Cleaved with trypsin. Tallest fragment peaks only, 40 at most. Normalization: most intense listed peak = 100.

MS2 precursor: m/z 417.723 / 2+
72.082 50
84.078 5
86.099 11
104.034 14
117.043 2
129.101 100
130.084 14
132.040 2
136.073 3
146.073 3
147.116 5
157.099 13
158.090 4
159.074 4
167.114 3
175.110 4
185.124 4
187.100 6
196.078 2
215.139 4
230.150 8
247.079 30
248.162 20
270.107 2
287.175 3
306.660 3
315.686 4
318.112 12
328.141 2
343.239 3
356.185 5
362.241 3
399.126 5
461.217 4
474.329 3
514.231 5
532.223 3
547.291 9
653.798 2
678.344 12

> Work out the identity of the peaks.
147.116 y1 | 248.162 y2 | 547.291 y5 | 678.344 y6 | 157.099 b2 | 130.084 y1-NH3 | 230.150 y2-H2O | 343.239 y3-H2O | 129.101 a2 | 215.139 internal LT | 247.079 internal MD | 318.112 internal MDA | 72.082 imm. V | 86.099 imm. L/I

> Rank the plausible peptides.
1) GVMDALTK (confident, 99%)

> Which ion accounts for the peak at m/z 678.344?
For m/z 678.344, the assignment is y6: the last 6 residues (MDALTK), charge 1+.